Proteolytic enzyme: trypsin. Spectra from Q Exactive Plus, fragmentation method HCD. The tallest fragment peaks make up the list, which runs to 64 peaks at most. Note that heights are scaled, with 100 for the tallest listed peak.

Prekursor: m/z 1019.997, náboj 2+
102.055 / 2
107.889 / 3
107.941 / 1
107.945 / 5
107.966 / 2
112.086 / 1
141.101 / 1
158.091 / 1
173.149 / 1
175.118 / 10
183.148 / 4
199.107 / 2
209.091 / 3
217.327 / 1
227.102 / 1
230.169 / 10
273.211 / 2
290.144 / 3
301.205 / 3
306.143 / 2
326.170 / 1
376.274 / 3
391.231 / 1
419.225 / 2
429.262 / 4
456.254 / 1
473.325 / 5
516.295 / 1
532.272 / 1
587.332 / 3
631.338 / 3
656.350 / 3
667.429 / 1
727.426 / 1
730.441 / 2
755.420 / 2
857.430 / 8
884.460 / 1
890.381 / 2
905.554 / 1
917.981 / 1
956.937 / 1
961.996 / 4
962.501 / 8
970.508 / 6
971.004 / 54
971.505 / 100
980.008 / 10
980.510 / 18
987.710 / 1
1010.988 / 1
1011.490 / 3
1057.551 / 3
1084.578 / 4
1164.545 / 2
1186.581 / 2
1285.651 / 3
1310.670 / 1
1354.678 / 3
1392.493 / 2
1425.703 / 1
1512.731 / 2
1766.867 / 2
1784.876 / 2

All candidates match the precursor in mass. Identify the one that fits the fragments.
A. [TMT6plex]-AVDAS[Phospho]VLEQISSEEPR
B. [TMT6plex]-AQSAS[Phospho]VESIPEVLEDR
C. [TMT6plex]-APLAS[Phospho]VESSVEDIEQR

Option B: [TMT6plex]-AQSAS[Phospho]VESIPEVLEDR. Totals of matched b and y ions: 2 for A, 13 for B and 2 for C.

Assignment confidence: near certain
Identified fragments: 102.055 imm(E), 112.086 imm(R-17), 158.091 y1-17, 175.118 y1, 199.107 internal PE-28, 209.091 internal PE-18, 227.102 internal PE, 230.169 intact tag, 273.211 a1, 290.144 y2, 301.205 b1, 326.170 internal PEV, 429.262 b2, 516.295 b3, 532.272 y4, 587.332 b4, 631.338 y5, 656.350 b5-98, 755.420 b6-98, 857.430 y7, 884.460 b7-98, 970.508 y8, 971.004 precursor-98^2+, 971.505 precursor-98^2+ iso1, 1010.988 precursor-18^2+, 1011.490 precursor-18^2+ iso1, 1057.551 y9, 1084.578 b9-98, 1164.545 b9-18, 1186.581 y10, 1285.651 y11, 1310.670 b11-98, 1354.678 y12-98, 1425.703 y13-98, 1512.731 y14-98